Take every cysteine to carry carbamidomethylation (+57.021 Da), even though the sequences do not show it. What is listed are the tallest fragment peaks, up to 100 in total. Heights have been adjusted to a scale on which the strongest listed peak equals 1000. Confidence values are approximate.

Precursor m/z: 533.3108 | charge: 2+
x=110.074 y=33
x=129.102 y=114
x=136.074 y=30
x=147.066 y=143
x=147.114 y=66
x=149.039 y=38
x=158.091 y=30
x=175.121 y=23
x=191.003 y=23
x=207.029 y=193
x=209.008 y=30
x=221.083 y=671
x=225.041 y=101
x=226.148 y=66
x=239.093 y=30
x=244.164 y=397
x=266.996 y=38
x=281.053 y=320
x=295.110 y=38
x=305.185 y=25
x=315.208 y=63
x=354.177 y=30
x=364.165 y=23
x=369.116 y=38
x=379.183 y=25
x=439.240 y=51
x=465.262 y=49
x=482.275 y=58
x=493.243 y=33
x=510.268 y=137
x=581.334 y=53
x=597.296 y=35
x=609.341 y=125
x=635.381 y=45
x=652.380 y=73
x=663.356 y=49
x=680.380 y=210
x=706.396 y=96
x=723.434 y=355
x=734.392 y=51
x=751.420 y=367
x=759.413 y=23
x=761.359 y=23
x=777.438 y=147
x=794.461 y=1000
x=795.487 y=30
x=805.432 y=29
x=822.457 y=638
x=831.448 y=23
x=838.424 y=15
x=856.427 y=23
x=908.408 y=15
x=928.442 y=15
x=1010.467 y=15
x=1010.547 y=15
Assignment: RGPQAVAAAPK
Confidence: 99%
Mods: none
Calculated monoisotopic mass: 1064.6091 Da
Share of listed intensity explained: 50%
Species: Oryctolagus cuniculus
Neutral mass: 1064.607 Da
Residues whose order the peaks leave open: R1-Q4, A5-V6
Peak assignments: y1 at 147.114 | y2 at 244.164 | y3 at 315.208 | b4 at 439.240 | b6 at 609.341 | b7 at 680.380 | b8 at 751.420 | b9 at 822.457 | y1-H2O at 129.102 | b5-NH3 at 493.243 | b7-NH3 at 663.356 | b8-NH3 at 734.392 | b9-NH3 at 805.432 | a9 at 794.461 | int GPQA at 354.177

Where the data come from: The sample under study is from Oryctolagus cuniculus. The study asks whether 18 generations of selection for daily weight gain in a paternal rabbit line changed semen traits, the seminal plasma and sperm proteome, and fertility, by comparing two groups re-derived from vitrified embryos. These runs form a spectral library: a pool of seminal plasma from both groups, split into gel slices and run in data-dependent mode to support later SWATH quantification. Pooled seminal plasma was resolved by 1D SDS-PAGE into 5 slices, in-gel trypsin digested, and analysed by nano-LC (C18, 30 min gradient) on a TripleTOF 5600 in data-dependent acquisition for a spectral library. Sample conditions: strain: paternal line R; material: seminal plasma; extract: 1D SDS-PAGE gel slices, in-gel trypsin digest. Digestion protease: trypsin. Recorded on TripleTOF 5600.